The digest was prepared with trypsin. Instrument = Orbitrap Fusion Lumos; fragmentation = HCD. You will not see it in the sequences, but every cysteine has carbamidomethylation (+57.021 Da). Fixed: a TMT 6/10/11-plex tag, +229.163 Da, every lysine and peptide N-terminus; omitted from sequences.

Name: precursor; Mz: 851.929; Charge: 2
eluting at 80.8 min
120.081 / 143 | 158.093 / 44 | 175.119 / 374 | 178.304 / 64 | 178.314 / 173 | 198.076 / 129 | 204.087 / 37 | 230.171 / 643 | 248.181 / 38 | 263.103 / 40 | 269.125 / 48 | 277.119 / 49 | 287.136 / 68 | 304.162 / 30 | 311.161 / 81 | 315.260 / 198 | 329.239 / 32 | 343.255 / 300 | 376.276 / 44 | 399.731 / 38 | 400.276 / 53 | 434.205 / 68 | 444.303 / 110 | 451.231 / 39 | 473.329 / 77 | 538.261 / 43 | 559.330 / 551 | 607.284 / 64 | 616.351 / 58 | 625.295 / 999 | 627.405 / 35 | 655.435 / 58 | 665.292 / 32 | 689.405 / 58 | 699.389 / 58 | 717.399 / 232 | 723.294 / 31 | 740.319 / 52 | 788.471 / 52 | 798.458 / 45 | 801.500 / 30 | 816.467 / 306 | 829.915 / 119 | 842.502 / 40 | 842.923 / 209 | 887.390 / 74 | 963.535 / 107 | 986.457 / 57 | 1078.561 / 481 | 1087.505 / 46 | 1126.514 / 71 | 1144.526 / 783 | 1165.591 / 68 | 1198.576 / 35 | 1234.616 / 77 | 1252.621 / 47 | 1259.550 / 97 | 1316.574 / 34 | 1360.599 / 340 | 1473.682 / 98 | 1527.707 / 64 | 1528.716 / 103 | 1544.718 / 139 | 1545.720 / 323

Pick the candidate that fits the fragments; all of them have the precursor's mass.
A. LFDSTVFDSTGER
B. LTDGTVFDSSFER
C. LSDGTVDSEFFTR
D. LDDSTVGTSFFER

Option B. Matching the b and y ions to the spectrum gives 5 for A, 22 for B, 4 for C and 7 for D.

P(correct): 99%
Explained peaks:
120.08 immonium F
158.09 y1-NH3
175.12 y1
230.17 whole tag
263.10 int. FD
277.12 int. FE
287.14 y2-NH3
304.16 y2
315.26 a1
343.26 b1
434.21 y3-NH3
444.30 b2
451.23 y3
538.26 y4
559.33 b3
607.28 y5-H2O
616.35 b4
625.30 y5
689.41 a5
699.39 b5-H2O
717.40 b5
723.29 y6-NH3
740.32 y6
788.47 a6
798.46 b6-H2O
816.47 b6
842.92 prec-H2O^2
887.39 y7
963.54 b7
986.46 y8
1078.56 b8
1087.51 y9
1126.51 y10-H2O
1144.53 y10
1165.59 b9
1234.62 b10-H2O
1252.62 b10
1259.55 y11
1360.60 y12